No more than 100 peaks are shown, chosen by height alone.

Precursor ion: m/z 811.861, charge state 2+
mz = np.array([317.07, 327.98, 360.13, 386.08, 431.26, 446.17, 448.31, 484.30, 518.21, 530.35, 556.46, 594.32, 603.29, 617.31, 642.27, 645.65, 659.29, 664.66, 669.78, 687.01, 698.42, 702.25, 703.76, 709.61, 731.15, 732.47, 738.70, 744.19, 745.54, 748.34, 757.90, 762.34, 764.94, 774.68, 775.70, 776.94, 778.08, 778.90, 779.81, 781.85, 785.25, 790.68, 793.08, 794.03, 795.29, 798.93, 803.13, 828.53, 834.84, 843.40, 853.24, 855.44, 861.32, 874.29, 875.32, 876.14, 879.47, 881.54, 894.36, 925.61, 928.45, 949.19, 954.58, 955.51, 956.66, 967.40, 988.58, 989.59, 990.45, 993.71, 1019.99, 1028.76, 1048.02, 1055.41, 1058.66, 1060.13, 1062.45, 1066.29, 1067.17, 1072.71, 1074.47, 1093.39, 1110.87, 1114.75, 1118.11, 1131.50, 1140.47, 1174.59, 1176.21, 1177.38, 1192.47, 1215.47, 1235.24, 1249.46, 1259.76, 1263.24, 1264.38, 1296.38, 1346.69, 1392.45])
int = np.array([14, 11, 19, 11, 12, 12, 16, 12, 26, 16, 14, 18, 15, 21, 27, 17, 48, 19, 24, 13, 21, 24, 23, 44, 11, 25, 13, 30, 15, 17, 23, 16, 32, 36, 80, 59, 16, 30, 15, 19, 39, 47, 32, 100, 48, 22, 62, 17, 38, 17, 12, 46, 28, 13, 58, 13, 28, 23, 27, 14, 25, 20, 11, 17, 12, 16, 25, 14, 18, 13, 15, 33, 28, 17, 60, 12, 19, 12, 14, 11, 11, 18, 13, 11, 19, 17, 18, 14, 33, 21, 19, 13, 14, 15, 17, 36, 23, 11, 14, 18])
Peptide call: SMEVEQMEEVAQGR 90%
Modified residues: none
Molecular formula: C64H107N19O26S2
Explained intensity: 10%
Bonds covered: 4 of 13
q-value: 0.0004
Species: Ceratopteris richardii
Neutral mass: 1621.707 Da
Order taken from the database: S1-V4, E5-M7, E9-A11, Q12-R14
Fragment matches:
360.13,y(3)
659.29,y(6)
687.01,b(6)-NH3
834.84,b(7)
1176.21,y(10)
1177.38,y(10) isotope
1263.24,b(11)
1264.38,b(11) isotope

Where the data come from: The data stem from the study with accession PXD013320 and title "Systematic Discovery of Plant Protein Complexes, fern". The sample is from Ceratopteris richardii. Sample conditions: run type: fraction series; material: frond extract; extract: native extract, size exclusion chromatography. The digesting enzyme was trypsin. Acquisition instrument: Orbitrap Fusion. MS2 resolution: low (0.5 m/z tolerance).